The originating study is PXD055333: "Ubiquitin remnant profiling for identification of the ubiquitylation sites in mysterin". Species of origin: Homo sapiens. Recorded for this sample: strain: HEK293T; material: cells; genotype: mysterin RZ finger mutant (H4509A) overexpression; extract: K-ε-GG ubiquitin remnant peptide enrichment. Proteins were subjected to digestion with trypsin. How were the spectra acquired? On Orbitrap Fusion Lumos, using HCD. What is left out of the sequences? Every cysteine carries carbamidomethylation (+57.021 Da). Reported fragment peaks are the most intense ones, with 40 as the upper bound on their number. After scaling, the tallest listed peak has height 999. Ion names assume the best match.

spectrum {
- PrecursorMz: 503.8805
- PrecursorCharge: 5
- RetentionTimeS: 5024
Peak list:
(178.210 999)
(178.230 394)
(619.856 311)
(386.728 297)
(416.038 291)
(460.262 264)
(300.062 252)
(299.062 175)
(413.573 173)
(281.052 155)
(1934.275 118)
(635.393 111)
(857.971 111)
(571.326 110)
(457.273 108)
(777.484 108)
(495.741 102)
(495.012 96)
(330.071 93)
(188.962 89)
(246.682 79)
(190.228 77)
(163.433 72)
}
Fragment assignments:
457.273,y(6)++
571.326,y(8)++ +DL
619.856,y(9)++ +P
413.573,y(9)+++
635.393,b(6)
386.728,b(7)++ +H
460.262,b(8)++ +F
Best match: HAIISLHFPFNPDLHK(gg)VFIR
Confidence in the match: 0.90
PTMs: a diglycine remnant of ubiquitin on K16
Molecular formula: C120H179N33O27
Calculated mass: 2514.3648 Da
Precursor error: +0.5 ppm
Matched intensity: 30%
Backbone bonds with an ion: 6 of 19
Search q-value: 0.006
Taxon: Homo sapiens
Precursor neutral mass: 2514.366 Da